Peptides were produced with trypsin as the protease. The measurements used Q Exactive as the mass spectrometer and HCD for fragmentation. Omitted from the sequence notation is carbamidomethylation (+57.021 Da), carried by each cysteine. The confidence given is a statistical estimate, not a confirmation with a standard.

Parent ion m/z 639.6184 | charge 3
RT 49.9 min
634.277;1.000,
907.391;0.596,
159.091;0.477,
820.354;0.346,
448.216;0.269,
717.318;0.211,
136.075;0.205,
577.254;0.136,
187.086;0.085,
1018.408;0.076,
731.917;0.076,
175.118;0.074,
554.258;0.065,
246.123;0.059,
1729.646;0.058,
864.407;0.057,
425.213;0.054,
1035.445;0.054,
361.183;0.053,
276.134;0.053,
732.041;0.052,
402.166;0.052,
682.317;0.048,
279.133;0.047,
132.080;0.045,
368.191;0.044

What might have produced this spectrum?
* EAK(gg)EYFQSWGESGER 0.99

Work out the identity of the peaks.
y1 (175.12); y3 (361.18); y4 (448.22); y5 (577.25); y6 (634.28); y7 (820.35); y8 (907.39); y9 (1035.45); y7-NH3^2 (402.17); y9-NH3 (1018.41); b3-H2O (425.21); b4-H2O (554.26); b5-H2O (717.32); int FQ (276.13); int K(gg)EYF (682.32); immonium Y (136.08); immonium W (159.09)

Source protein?
Lanosterol 14-alpha demethylase (Cyp51a1, Q8K0C4), residues 178 to 192.

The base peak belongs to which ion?
The signal at m/z 634.277 corresponds to y6, namely the last 6 residues (GESGER), charge 1+.

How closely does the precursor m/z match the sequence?
The computed m/z is 639.6185; the error is therefore -0.2 ppm.